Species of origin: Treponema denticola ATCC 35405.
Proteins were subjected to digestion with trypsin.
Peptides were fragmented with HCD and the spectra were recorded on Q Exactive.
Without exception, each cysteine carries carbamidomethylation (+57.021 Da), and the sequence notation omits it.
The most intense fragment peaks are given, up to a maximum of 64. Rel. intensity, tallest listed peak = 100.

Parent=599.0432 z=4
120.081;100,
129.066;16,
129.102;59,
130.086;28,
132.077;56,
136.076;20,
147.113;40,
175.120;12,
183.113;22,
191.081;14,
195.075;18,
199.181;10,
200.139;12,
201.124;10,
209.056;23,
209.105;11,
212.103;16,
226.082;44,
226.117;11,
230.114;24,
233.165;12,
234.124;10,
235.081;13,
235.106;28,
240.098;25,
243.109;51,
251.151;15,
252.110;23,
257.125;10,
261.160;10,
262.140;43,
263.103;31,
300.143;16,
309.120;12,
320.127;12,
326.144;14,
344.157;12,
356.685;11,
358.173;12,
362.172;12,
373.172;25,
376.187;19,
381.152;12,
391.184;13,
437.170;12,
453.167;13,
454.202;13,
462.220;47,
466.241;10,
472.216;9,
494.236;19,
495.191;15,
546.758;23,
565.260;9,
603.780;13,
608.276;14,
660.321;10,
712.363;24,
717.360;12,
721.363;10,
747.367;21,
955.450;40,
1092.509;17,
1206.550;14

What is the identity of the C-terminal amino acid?
Lysine [K].

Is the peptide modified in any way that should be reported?
No modification to report.

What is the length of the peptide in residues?
Number of residues: 21.

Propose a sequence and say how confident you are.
{"NQTQQVDFLINHGADIHAEDK": 0.99}

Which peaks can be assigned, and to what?
120.081: imm. F
129.066: internal GA
129.102: y1-H2O
130.086: y1-NH3
147.113: y1
209.105: internal HA
212.103: internal QT-H2O
226.082: b2-NH3
230.114: internal QT
233.165: internal FL-CO
235.106: internal DF-CO
243.109: b2
251.151: internal IH
252.110: internal NH
257.125: internal QQ
261.160: internal FL
262.140: y2
263.103: internal DF
300.143: y5(2+)
326.144: b3-H2O
344.157: b3
356.685: y6(2+)
358.173: internal QTQ
362.172: internal VDF
373.172: y3-H2O
376.187: internal DFL
381.152: internal HGAD
391.184: y3
454.202: b4-H2O
462.220: y4
472.216: b4
546.758: y10(2+)
603.780: y11(2+)
660.321: y12(2+)
712.363: y6
955.450: y9
1092.509: y10
1206.550: y11